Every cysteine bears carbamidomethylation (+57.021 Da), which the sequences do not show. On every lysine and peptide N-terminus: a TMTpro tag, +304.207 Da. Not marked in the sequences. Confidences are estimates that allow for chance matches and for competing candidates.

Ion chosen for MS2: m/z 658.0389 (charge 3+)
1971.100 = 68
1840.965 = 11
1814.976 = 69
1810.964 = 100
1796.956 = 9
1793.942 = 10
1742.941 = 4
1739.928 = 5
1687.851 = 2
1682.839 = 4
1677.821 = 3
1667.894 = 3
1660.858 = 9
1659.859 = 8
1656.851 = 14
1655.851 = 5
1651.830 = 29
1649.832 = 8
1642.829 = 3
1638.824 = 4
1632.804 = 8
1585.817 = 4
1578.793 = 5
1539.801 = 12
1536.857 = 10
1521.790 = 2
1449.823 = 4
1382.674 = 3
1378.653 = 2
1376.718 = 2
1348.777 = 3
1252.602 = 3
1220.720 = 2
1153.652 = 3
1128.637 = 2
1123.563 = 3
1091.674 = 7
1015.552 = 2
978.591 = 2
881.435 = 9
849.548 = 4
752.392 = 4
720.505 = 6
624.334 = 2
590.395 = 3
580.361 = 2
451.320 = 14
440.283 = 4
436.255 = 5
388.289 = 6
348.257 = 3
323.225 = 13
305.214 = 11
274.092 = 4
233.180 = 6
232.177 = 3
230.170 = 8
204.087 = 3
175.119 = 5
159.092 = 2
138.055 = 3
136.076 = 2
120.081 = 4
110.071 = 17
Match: MSTQELEELRK [0.90]
PTMs: only the fixed ones
Elemental formula: C72[13C]14H148N18[15N]4O27S
Theoretical neutral mass: 1971.0956 Da
Bond coverage: 9 of 10
Neutral mass: 1971.095 Da
Order not fixed by the main ion series: L9-R10
Marked peaks: 451.320 -> y1+, 720.505 -> y3+, 849.548 -> y4+, 978.591 -> y5+, 1091.674 -> y6+, 1220.720 -> y7+, 1348.777 -> y8+, 1449.823 -> y9+, 1536.857 -> y10+, 436.255 -> b1+, 624.334 -> b3+, 752.392 -> b4+, 881.435 -> b5+, 1123.563 -> b7+, 1252.602 -> b8+, 1521.790 -> b10+, 590.395 -> y2-NH3+, 305.214 -> whole tag

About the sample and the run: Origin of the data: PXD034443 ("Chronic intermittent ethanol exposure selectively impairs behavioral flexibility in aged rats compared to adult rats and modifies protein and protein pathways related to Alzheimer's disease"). The sample was taken from Rattus norvegicus. Conditions of this sample: material: hippocampus; time: aged (70 weeks old at start); tmt mix: ethanol gavage and water gavage rats; fraction: 24. The protease here was trypsin. The experiment used Q Exactive HF as its mass spectrometer.